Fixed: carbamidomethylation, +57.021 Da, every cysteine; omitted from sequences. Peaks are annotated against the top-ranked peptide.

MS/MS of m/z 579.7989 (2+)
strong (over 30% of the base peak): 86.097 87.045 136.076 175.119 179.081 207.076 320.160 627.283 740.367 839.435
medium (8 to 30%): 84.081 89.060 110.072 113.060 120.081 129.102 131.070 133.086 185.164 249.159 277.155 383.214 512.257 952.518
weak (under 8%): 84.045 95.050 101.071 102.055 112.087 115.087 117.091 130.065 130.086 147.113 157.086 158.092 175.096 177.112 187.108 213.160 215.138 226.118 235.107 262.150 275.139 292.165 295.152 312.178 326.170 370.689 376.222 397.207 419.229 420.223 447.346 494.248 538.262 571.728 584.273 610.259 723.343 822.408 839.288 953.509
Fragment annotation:
| m/z | ion |
|---|---|
| 175.119 | y1 +R |
| 312.178 | y2 +H |
| 383.214 | y3 +A |
| 512.257 | y4 +E |
| 627.283 | y5 +D |
| 740.367 | y6 +I |
| 370.689 | y6 2+ |
| 839.435 | y7 +V |
| 420.223 | y7 2+ |
| 952.518 | y8 +L |
| 207.076 | b1 +(carb)-Y |
| 320.160 | b2 +L |
| 419.229 | b3 +V |
| 158.092 | y1-NH3 |
| 295.152 | y2-NH3 |
| 494.248 | y4-H2O |
| 610.259 | y5-NH3 |
| 723.343 | y6-NH3 |
| 822.408 | y7-NH3 |
| 179.081 | a1 |
| 292.165 | a2 |
| 185.164 | internal LV-CO |
| 213.160 | internal LV |
| 84.045 | immonium E-H2O |
| 86.097 | immonium L/I |
| 102.055 | immonium E |
| 110.072 | immonium H |
| 112.087 | immonium R-NH3 |
| 136.076 | immonium Y |
Proposed sequence: (carb)-YLVIDEAHR - high
Elemental formula: C51H79N15O16
Calculated monoisotopic mass: 1157.5829 Da
Mass error: +0.3 ppm
Bond coverage: 8 of 8
Residues the ladder does not order: none

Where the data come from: Organism(s): Homo sapiens. The peptides come from proteins digested with trypsin. Fragmentation = HCD.